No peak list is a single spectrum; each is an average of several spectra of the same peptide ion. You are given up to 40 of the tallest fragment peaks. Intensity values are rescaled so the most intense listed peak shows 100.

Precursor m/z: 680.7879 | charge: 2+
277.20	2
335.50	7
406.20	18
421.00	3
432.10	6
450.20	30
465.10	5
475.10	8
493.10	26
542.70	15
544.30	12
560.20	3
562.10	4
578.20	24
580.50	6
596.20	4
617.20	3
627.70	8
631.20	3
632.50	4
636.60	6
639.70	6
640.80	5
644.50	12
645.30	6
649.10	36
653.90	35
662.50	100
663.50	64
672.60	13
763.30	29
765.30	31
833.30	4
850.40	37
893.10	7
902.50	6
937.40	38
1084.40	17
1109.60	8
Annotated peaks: 450.20 = y4 | 578.20 = y5 | 649.10 = y6 | 763.30 = y7 | 850.40 = y8 | 937.40 = y9 | 1084.40 = y10 | 542.70 = y10++ | 277.20 = b2 | 432.10 = y4-H2O | 560.20 = y5-H2O | 631.20 = y6-H2O | 833.30 = y8-NH3 | 406.20 = b3-H2O | 493.10 = b4-H2O | 765.30 = b7-H2O | 672.60 = precursor-NH3++
Possible sequences: {"EM[Oxidation]FSSNAQDTSK": "99%"}
Modifications: oxidation on M2
Matched intensity: 51%
Bond coverage: 7 of 11
From protein: Uncharacterized RNA-binding protein P16F5.06 (SPBP16F5.06, Q9HFE6)
Organism: Schizosaccharomyces pombe
Order not fixed by the main ion series: E1-M2, D9-K12

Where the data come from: The sample was taken from Schizosaccharomyces pombe. Fragmentation mode: CID. Fragment masses are of low resolution, good to about 0.5 m/z.